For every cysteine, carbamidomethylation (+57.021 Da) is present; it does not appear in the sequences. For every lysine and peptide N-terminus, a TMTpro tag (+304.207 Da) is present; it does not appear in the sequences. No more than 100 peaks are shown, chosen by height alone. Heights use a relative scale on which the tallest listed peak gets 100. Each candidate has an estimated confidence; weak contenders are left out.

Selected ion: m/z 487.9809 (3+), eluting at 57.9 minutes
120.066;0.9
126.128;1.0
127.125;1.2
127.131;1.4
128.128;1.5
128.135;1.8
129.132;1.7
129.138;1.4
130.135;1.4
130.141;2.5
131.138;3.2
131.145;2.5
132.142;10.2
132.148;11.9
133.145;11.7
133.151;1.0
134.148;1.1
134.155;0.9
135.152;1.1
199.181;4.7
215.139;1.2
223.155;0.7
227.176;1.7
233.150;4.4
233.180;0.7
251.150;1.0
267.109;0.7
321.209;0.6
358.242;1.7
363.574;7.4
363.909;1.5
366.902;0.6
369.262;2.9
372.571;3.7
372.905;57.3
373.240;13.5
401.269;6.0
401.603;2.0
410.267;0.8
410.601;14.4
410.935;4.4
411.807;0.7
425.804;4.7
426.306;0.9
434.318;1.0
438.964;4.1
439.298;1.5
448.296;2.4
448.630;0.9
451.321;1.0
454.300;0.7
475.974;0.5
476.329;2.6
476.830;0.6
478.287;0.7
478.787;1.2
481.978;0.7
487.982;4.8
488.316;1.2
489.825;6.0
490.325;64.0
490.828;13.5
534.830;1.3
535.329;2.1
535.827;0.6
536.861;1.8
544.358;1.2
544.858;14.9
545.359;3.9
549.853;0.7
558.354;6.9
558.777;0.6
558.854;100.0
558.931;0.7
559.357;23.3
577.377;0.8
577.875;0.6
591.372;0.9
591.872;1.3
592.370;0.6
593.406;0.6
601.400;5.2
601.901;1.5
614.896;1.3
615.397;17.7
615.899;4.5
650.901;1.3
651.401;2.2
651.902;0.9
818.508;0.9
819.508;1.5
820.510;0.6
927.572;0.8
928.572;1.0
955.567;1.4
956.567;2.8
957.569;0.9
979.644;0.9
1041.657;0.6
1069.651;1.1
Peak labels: 120.066 y1; 233.150 y2; 369.262 b1^2; 425.804 b2^2; 979.644 b3; 490.325 b3^2; 558.854 b4^2; 615.397 b5^2; 215.139 y2-H2O; 549.853 b4-H2O^2; 481.978 p-H2O^3; 487.982 p^3; 199.181 LI-CO internal; 223.155 HL-CO internal; 227.176 LI internal; 251.150 HL internal; 267.109 EH internal; 126.128 tag reporter; 127.125 tag reporter; 127.131 tag reporter; 128.128 tag reporter; 128.135 tag reporter; 129.132 tag reporter; 129.138 tag reporter; 130.135 tag reporter; 130.141 tag reporter; 131.138 tag reporter; 131.145 tag reporter; 132.142 tag reporter; 132.148 tag reporter; 133.145 tag reporter; 133.151 tag reporter; 134.148 tag reporter; 134.155 tag reporter; 135.152 tag reporter; 426.306 b2^2 M+1; 488.316 p^3 M+1; 490.828 b3^2 M+1; 559.357 b4^2 M+1; 615.899 b5^2 M+1
Hits:
1. KLEHLIT (fairly confident, 95%)
Precursor mass error: -0.2 ppm
Intensity explained: 61%
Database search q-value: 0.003
Protein: Cytoplasmic dynein 1 heavy chain 1 (Dync1h1, Q9JHU4)
Peptide ends: one end was not made by the enzyme
Residues the ladder does not order: none

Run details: Sample origin: Mus musculus. Recorded for this sample: extract: streptavidin-enriched biotinylated proteins; fraction: fraction 8. Proteins were cut into peptides with trypsin. Fragmentation by HCD.